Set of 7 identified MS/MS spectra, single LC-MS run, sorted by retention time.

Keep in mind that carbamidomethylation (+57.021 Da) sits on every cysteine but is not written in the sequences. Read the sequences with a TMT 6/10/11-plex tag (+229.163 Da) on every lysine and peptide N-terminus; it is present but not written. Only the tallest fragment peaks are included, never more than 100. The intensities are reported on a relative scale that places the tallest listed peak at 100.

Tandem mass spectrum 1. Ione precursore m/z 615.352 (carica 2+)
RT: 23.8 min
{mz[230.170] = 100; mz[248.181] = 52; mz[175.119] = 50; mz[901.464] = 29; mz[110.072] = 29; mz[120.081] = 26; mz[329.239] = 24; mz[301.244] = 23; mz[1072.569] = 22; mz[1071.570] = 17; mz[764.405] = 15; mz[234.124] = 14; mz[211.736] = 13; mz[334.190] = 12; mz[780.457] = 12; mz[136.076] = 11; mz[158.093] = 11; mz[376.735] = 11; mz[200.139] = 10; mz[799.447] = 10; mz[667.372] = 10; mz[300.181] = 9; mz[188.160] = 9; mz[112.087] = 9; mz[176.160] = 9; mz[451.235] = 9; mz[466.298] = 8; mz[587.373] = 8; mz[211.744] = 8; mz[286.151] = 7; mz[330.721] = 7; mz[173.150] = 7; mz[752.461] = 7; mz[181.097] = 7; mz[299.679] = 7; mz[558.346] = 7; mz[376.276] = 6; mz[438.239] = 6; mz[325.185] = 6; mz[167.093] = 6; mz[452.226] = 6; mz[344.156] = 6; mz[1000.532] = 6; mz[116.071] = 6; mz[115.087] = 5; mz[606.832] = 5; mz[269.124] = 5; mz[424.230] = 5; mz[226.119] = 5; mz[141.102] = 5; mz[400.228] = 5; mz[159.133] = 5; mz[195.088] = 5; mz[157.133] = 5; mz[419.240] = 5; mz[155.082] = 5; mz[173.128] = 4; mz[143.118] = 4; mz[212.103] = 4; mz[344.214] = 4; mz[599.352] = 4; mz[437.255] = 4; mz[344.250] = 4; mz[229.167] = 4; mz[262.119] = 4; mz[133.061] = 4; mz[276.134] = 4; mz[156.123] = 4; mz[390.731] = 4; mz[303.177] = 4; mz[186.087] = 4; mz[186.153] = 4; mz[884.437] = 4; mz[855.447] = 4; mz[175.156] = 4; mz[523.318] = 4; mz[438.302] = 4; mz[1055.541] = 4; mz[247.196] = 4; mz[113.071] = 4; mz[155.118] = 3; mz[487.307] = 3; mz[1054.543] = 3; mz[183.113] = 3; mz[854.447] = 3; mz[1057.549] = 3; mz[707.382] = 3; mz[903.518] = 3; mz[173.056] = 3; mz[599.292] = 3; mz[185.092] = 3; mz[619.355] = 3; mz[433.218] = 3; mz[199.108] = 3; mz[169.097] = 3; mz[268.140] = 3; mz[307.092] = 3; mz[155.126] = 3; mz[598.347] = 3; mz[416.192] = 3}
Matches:
* VHGSGLFQR - 0.99
Chemical formula: C52[13C]4H89N16[15N]O14
Explained intensity: 47%
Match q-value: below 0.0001
Precursor neutral mass: 1228.689 Da
Fragment assignments:
175.12	y1
303.18	y2
707.38	y6
764.41	y7
901.46	y8
451.24	y8^2
329.24	b1
466.30	b2
523.32	b3
667.37	b5
334.19	b5^2
780.46	b6
390.73	b6^2
158.09	y1-NH3
286.15	y2-NH3
433.22	y3-NH3
884.44	y8-NH3
325.19	b5-H2O^2
301.24	a1
438.30	a2
752.46	a6
606.83	precursor-NH3^2
110.07	H immonium
112.09	R-NH3 immonium
120.08	F immonium
230.17	cleaved tag

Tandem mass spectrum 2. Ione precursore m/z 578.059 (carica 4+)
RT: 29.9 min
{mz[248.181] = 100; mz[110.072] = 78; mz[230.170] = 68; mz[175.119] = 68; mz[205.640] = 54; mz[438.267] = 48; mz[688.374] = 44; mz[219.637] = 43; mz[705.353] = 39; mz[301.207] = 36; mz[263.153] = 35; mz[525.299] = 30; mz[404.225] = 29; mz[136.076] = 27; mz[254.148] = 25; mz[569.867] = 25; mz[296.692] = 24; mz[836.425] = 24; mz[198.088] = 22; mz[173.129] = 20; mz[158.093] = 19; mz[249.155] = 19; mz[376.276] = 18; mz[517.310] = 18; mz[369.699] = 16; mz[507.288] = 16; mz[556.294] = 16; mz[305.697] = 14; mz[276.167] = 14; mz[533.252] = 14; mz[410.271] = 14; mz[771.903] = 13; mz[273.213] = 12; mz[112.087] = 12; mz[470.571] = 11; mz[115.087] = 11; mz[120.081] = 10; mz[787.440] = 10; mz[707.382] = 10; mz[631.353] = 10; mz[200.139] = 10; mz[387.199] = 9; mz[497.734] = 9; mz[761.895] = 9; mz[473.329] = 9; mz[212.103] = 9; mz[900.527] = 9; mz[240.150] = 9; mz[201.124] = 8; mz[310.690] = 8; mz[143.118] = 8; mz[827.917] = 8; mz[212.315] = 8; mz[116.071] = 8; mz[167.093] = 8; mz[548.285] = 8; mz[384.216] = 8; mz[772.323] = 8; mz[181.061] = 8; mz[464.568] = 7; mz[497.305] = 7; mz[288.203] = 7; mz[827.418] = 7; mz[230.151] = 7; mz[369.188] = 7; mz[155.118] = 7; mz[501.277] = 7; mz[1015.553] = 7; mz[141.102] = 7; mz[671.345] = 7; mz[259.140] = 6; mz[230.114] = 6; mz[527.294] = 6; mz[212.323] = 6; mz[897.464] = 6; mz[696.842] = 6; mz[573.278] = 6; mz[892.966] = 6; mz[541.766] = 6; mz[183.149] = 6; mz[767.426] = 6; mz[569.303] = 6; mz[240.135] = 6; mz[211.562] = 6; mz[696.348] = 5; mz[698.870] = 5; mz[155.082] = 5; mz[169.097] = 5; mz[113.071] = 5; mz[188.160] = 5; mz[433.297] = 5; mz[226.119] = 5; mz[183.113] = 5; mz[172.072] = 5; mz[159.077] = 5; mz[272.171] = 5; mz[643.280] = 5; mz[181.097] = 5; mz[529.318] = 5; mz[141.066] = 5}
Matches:
* AHSLEEQNRDLVGNIQTR - 0.99
Chemical formula: C93[13C]4H162N31[15N]O33
Explained intensity: 59%
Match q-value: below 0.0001
Precursor neutral mass: 2308.207 Da
Fragment assignments:
175.12	y1
276.17	y2
404.23	y3
517.31	y4
631.35	y5
688.37	y6
787.44	y7
900.53	y8
1015.55	y9
707.38	y12^2
771.90	y13^2
836.43	y14^2
892.97	y15^2
301.21	b1
438.27	b2
219.64	b2^2
525.30	b3
263.15	b3^2
767.43	b5
384.22	b5^2
705.35	b10^2
470.57	b10^3
761.90	b11^2
158.09	y1-NH3
259.14	y2-NH3
387.20	y3-NH3
671.35	y6-NH3
698.87	y12-NH3^2
827.42	y14-H2O^2
827.92	y14-NH3^2
507.29	b3-H2O
254.15	b3-H2O^2
310.69	b4-H2O^2
696.35	b10-H2O^2
696.84	b10-NH3^2
273.21	a1
410.27	a2
497.31	a3
172.07	internal-GN
173.13	internal-SL-CO
183.11	internal-SL-H2O
201.12	internal-SL
212.10	internal-QT-H2O
230.11	internal-QT
110.07	H immonium
112.09	R-NH3 immonium
230.17	cleaved tag

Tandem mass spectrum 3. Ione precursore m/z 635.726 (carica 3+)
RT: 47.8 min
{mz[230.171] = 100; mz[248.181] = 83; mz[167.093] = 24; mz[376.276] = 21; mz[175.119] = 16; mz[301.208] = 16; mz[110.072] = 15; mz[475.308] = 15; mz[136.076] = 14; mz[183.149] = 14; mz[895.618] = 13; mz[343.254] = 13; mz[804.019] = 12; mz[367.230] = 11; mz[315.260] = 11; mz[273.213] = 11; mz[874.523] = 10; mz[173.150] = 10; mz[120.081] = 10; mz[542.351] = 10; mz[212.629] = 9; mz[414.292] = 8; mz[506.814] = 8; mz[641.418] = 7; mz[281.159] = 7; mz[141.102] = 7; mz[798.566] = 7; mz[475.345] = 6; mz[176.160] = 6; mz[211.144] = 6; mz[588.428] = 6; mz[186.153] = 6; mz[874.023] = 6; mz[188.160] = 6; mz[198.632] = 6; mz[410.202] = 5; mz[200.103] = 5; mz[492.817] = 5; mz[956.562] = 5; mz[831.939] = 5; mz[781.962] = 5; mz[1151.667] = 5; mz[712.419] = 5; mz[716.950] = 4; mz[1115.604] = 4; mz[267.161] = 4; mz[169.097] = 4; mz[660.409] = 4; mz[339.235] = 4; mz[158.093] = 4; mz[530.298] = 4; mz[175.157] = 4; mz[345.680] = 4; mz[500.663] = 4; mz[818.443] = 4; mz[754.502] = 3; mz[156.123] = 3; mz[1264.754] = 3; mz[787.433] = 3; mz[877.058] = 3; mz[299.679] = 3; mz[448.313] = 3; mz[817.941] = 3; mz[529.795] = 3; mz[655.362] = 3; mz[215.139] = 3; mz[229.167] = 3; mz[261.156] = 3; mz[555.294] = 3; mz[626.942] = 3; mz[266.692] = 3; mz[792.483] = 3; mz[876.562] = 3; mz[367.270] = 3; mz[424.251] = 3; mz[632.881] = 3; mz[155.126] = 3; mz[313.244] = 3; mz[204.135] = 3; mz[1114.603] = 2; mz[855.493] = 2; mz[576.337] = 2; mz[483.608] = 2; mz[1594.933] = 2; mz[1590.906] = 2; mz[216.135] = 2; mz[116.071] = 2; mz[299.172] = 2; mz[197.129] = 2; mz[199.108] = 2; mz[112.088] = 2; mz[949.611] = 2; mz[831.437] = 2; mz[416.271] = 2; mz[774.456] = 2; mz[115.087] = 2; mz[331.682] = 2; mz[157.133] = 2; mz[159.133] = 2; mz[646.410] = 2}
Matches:
* IAQVLSDSEKK - 0.99
Chemical formula: C76[13C]12H152N17[15N]3O25
Explained intensity: 29%
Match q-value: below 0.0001
Protein's organism: Synechococcus sp.
Precursor neutral mass: 1904.156 Da
Fragment assignments:
376.28	y1
367.27	y2^2
949.61	y4
475.31	y4^2
1151.67	y6
576.34	y6^2
1264.75	y7
632.88	y7^2
781.96	y10^2
343.25	b1
414.29	b2
542.35	b3
641.42	b4
754.50	b5
956.56	b7
315.26	a1
230.17	cleaved tag

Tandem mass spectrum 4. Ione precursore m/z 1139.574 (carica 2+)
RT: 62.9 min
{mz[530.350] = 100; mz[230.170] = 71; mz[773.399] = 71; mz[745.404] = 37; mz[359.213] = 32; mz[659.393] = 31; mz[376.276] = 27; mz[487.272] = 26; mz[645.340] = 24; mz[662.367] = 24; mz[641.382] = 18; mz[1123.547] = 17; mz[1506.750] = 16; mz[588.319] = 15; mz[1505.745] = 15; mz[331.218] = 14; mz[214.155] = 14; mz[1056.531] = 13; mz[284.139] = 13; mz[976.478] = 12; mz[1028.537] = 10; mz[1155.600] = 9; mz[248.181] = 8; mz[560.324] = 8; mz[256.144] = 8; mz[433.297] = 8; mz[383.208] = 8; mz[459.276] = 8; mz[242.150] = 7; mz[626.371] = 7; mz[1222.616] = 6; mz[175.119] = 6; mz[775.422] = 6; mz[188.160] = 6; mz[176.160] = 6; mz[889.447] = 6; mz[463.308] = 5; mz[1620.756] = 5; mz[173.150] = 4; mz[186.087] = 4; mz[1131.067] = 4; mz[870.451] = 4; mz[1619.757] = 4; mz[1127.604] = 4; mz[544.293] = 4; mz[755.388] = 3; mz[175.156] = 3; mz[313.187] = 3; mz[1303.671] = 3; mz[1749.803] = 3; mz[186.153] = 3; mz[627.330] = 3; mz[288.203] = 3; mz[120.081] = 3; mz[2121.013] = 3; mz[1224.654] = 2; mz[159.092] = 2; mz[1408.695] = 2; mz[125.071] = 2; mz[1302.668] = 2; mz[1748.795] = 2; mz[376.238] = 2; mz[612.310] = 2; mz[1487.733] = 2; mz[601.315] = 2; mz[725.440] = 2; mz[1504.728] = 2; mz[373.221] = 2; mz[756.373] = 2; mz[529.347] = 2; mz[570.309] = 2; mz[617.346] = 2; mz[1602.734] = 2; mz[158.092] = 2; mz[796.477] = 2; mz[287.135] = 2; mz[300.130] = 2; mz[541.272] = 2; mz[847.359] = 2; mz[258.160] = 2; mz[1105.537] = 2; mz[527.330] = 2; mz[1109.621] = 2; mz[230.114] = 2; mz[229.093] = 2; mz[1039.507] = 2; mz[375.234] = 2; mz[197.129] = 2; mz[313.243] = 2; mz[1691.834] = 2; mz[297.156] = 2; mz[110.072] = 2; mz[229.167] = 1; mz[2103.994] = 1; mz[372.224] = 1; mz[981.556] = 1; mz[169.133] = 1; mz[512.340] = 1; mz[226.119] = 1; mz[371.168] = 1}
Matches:
* EQTGQPWVFSDDEPGK - 0.99
Chemical formula: C96[13C]8H154N22[15N]2O33
Explained intensity: 81%
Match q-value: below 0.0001
Precursor neutral mass: 2277.133 Da
Fragment assignments:
376.28	y1
433.30	y2
530.35	y3
659.39	y4
889.45	y6
976.48	y7
1123.55	y8
1222.62	y9
1408.70	y10
1505.75	y11
359.21	b1
487.27	b2
588.32	b3
645.34	b4
773.40	b5
870.45	b6
1056.53	b7
1155.60	b8
1302.67	b9
1504.73	b11
1619.76	b12
1748.80	b13
512.34	y3-H2O
641.38	y4-H2O
1105.54	y8-H2O
1487.73	y11-H2O
570.31	b3-H2O
627.33	b4-H2O
755.39	b5-H2O
756.37	b5-NH3
1039.51	b7-NH3
1602.73	b12-NH3
331.22	a1
459.28	a2
560.32	a3
617.35	a4
745.40	a5
1028.54	a7
1127.60	a8
1131.07	precursor-NH3^2
158.09	internal-GQ-CO
186.09	internal-GQ
226.12	internal-QP
230.11	internal-QT
256.14	internal-PW-CO
284.14	internal-PW
287.14	internal-QTG
383.21	internal-PWV
120.08	F immonium
159.09	W immonium
230.17	cleaved tag
1303.67	b9 iso1
1506.75	y11 iso1
1620.76	b12 iso1
1749.80	b13 iso1

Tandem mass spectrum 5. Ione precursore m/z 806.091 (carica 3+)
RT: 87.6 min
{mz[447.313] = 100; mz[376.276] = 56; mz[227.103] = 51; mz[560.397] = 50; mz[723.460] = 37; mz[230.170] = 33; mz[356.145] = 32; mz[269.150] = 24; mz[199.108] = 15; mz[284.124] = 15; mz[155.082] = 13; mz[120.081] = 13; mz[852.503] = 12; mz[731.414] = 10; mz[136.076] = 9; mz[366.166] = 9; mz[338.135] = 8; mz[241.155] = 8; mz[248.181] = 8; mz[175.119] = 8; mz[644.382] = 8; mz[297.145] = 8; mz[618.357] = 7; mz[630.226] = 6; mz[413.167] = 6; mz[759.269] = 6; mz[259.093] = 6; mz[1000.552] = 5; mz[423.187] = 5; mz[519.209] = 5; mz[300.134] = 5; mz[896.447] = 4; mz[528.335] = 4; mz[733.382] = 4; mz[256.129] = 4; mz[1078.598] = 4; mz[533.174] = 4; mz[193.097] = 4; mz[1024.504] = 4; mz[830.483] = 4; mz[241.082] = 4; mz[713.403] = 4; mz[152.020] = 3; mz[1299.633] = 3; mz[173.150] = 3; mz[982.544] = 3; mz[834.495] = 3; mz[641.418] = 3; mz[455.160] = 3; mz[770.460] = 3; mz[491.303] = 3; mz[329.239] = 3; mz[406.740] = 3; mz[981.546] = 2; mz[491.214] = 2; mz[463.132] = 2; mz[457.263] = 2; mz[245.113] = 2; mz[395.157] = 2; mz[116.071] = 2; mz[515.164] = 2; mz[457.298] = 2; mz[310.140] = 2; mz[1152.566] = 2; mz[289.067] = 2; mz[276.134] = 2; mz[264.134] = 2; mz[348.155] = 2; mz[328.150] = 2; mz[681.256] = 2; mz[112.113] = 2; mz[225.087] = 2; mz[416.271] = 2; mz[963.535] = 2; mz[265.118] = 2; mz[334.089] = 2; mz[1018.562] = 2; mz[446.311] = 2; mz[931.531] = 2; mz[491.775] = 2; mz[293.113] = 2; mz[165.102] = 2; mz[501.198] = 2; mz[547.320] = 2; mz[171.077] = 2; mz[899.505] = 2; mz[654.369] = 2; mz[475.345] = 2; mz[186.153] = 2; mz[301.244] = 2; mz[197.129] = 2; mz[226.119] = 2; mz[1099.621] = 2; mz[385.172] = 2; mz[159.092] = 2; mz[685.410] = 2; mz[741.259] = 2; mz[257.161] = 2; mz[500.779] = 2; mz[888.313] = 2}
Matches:
* VSIDSVTSVFQQYDASSVVR - 0.90
Chemical formula: C103[13C]4H171N26[15N]O36
Explained intensity: 18%
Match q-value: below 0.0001
Protein's organism: Synechococcus elongatus
Precursor neutral mass: 2415.251 Da
Fragment assignments:
175.12	y1
547.32	y5
618.36	y6
733.38	y7
896.45	y8
1024.50	y9
1152.57	y10
1299.63	y11
329.24	b1
416.27	b2
644.38	b4
731.41	b5
830.48	b6
931.53	b7
1018.56	b8
257.16	y2-NH3
713.40	b5-H2O
1000.55	b8-H2O
1099.62	b9-H2O
301.24	a1
120.08	F immonium
136.08	Y immonium
230.17	cleaved tag

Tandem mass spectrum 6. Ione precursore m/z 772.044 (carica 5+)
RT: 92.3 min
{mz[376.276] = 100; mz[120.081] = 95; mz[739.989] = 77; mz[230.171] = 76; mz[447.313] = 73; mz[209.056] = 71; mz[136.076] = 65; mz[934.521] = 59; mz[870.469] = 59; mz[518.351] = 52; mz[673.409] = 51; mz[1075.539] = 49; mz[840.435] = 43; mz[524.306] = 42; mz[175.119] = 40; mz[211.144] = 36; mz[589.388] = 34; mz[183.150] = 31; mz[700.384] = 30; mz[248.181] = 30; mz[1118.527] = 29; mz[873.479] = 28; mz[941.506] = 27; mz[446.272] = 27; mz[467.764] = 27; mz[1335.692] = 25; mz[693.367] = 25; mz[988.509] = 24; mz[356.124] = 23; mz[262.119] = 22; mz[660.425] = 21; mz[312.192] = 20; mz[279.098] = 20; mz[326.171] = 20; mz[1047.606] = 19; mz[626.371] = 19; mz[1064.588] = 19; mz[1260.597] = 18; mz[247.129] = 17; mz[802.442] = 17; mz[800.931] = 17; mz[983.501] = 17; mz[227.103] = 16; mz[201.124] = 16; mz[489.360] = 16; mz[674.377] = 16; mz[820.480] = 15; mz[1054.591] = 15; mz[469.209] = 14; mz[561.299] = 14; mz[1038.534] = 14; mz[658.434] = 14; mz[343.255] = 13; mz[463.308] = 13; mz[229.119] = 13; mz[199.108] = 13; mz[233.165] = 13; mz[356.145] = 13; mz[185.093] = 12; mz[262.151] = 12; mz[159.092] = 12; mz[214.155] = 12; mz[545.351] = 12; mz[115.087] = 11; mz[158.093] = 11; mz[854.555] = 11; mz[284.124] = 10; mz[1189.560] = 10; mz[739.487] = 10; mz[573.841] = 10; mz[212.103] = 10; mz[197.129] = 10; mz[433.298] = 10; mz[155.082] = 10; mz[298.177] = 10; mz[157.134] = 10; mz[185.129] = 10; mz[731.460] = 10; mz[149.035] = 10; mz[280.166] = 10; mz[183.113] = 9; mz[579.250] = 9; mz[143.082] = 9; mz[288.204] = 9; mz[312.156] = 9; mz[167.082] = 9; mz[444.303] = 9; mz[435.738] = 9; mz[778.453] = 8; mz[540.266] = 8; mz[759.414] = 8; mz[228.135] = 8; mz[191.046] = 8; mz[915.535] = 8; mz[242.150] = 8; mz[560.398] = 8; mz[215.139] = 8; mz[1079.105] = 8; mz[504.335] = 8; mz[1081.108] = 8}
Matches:
* LTTQFNIVALSPLTPEEQKQVEEAAAAAAK - 0.90
Chemical formula: C164[13C]12H290N39[15N]3O53
Explained intensity: 32%
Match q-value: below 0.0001
Precursor neutral mass: 3855.184 Da
Fragment assignments:
376.28	y1
447.31	y2
518.35	y3
589.39	y4
660.43	y5
731.46	y6
1064.59	y16^2
343.26	b1
444.30	b2
545.35	b3
673.41	b4
820.48	b5
934.52	b6
1047.61	b7
280.17	internal-LSP-H2O
298.18	internal-LSP
312.19	internal-PLT
356.15	internal-PEE
120.08	F immonium
230.17	cleaved tag

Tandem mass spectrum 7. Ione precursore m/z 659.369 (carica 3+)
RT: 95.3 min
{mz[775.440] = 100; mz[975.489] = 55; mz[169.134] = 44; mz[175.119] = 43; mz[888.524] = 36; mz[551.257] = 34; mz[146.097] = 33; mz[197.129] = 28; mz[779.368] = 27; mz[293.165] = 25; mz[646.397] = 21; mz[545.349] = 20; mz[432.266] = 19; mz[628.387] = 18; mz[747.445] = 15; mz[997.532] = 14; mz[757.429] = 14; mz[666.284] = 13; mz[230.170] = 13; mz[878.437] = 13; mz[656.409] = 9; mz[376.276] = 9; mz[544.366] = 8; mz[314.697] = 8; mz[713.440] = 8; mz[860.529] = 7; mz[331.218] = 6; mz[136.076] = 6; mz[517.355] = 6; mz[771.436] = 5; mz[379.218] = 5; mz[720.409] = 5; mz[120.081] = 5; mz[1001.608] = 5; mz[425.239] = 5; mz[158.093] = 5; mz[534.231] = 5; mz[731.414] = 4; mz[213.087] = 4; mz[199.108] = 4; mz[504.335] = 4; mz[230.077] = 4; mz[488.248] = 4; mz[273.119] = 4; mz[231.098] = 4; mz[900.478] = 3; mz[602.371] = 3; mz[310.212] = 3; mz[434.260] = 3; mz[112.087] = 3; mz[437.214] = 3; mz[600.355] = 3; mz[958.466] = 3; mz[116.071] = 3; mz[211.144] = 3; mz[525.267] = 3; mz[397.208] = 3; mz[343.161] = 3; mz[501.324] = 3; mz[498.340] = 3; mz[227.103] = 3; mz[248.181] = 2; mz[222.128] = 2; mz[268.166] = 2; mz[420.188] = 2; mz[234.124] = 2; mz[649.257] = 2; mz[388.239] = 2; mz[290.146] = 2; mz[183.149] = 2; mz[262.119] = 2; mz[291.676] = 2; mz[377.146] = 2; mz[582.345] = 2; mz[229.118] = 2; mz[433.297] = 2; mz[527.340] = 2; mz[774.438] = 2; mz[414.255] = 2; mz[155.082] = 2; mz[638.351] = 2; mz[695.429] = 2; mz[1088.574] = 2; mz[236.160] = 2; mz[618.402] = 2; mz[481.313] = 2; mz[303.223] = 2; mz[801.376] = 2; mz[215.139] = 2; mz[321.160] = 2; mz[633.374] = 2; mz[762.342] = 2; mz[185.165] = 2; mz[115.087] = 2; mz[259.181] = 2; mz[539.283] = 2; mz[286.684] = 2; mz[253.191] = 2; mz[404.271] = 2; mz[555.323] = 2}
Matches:
* TTITELLPVIDNFDR - 0.99
Chemical formula: C86[13C]4H147N20[15N]O28
Explained intensity: 74%
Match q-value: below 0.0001
Precursor neutral mass: 1975.085 Da
Fragment assignments:
175.12	y1
290.15	y2
437.21	y3
551.26	y4
666.28	y5
779.37	y6
878.44	y7
975.49	y8
488.25	y8^2
1088.57	y9
331.22	b1
432.27	b2
545.35	b3
646.40	b4
775.44	b5
888.52	b6
1001.61	b7
158.09	y1-NH3
273.12	y2-NH3
420.19	y3-NH3
534.23	y4-NH3
649.26	y5-NH3
762.34	y6-NH3
958.47	y8-NH3
414.26	b2-H2O
527.34	b3-H2O
628.39	b4-H2O
757.43	b5-H2O
303.22	a1
404.27	a2
517.36	a3
618.40	a4
747.45	a5
860.53	a6
169.13	internal-PV-CO
183.15	internal-LP-CO
197.13	internal-PV
211.14	internal-LP
213.09	internal-TE-H2O
215.14	internal-TI
229.12	internal-ID
230.08	internal-DN
231.10	internal-TE
234.12	internal-NF-CO
262.12	internal-NF
310.21	internal-LPV
343.16	internal-IDN
377.15	internal-DNF
425.24	internal-PVID
539.28	internal-PVIDN
112.09	R-NH3 immonium
120.08	F immonium
230.17	cleaved tag

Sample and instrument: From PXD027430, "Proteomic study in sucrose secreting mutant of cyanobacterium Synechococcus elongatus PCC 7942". The sample derives from Synechococcus elongatus PCC 7942 = FACHB-805. Protein pellets digested with trypsin in ammonium bicarbonate/trifluoroethanol after TCEP/iodoacetamide; C18 StageTip cleanup; TMT labelling, pooled, SepPak cleanup; nanoLC C18 125 min gradient; Q Exactive HF-X, top-10 HCD. Sample conditions: strain: PCC 7942. Peptides were produced with trypsin as the protease.